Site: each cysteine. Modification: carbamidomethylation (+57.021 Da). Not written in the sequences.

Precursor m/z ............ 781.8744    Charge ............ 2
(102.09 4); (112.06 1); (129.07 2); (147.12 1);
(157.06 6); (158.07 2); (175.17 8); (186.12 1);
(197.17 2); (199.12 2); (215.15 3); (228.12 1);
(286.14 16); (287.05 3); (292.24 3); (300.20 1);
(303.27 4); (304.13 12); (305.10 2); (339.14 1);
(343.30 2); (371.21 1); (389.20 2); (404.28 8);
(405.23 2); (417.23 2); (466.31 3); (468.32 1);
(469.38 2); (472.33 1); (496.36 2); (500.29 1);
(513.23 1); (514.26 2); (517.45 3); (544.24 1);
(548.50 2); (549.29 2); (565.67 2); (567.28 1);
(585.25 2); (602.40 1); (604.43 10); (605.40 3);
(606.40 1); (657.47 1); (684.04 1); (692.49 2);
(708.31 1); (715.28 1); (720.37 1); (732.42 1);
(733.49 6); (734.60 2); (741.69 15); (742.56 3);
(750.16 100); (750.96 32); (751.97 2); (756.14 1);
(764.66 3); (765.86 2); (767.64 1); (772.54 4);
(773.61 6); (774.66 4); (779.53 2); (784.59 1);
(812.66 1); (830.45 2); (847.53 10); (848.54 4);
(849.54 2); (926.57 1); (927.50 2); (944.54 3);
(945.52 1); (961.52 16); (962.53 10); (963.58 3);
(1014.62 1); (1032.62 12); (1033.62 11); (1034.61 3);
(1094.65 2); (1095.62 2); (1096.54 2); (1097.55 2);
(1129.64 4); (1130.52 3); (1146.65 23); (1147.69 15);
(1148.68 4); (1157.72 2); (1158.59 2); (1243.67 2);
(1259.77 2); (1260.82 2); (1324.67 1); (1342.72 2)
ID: SSEINANNESLTQR
Conf.: near certain
Runners-up: nothing close
Modifications: none
Chemical formula: C61H103N21O27
Calculated mass: 1561.7332 Da
Matched intensity: 40%
Cleavages seen: 10 of 13
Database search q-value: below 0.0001
From protein: Uncharacterized protein (TGME49_262933, S8GMC0)
Position in protein: 608-621
Annotation: 157.06 -> b2-H2O; 175.17 -> b2 or y1; 286.14 -> b3-H2O; 303.27 -> y2; 304.13 -> b3; 404.28 -> y3; 405.23 -> y3 isotope; 417.23 -> b4; 514.26 -> b5-NH3; 517.45 -> y4; 604.43 -> y5; 605.40 -> y5 isotope; 733.49 -> y6; 734.60 -> y6 isotope; 847.53 -> y7; 848.54 -> y7 isotope; 944.54 -> y8-NH3; 945.52 -> y8-NH3 isotope; 961.52 -> y8; 962.53 -> y8 isotope; 1032.62 -> y9; 1129.64 -> y10-NH3; 1130.52 -> y10-NH3 isotope; 1146.65 -> y10; 1147.69 -> y10 isotope; 1243.67 -> b12-NH3; 1259.77 -> y11; 1260.82 -> y11 isotope

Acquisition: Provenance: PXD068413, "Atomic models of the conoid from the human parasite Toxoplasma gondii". The sample was obtained from Toxoplasma gondii. Digestion protease: trypsin. For these measurements the instrument was Orbitrap Eclipse. The fragment scans are low resolution (about ±0.5 m/z).